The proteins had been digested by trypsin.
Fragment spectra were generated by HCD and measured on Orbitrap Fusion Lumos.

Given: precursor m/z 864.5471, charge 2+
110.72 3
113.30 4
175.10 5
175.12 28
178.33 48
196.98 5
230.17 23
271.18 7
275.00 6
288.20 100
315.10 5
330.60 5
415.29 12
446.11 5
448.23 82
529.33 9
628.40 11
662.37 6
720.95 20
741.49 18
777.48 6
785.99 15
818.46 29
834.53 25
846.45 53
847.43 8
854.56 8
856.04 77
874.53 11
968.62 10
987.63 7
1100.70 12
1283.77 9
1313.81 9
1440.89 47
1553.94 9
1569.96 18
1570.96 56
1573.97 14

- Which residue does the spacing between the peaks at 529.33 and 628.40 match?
  The gap comes to 99.07. The residue that fits is valine (V), residue mass 99.07.

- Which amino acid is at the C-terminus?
  Residue: arginine (R).

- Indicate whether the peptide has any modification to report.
  Yes, namely a TMT 6/10/11-plex tag on K2 and a TMT 6/10/11-plex tag on K8.

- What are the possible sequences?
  {"GK(tmt)NVLINK(tmt)DIR": "very strong, 99%"}

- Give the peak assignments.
  y(1) at 175.12 | tag ion at 230.17 | y(2)-NH3 at 271.18 | y(2) at 288.20 | b(2) at 415.29 | b(3) at 529.33 | b(4) at 628.40 | b(9)²⁺ at 720.95 | b(5) at 741.49 | b(10)²⁺ at 777.48 | b(6) at 854.56 | prec-NH3²⁺ at 856.04 | y(5) at 874.53 | b(7) at 968.62 | y(7) at 1100.70 | y(9) at 1313.81 | b(9) at 1440.89

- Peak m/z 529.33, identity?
  m/z 529.33 represents b(3), namely the first 3 residues (GKN), charge 1+.

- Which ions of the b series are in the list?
  b2, b3, b4, b5, b6, b7, b9 and b10.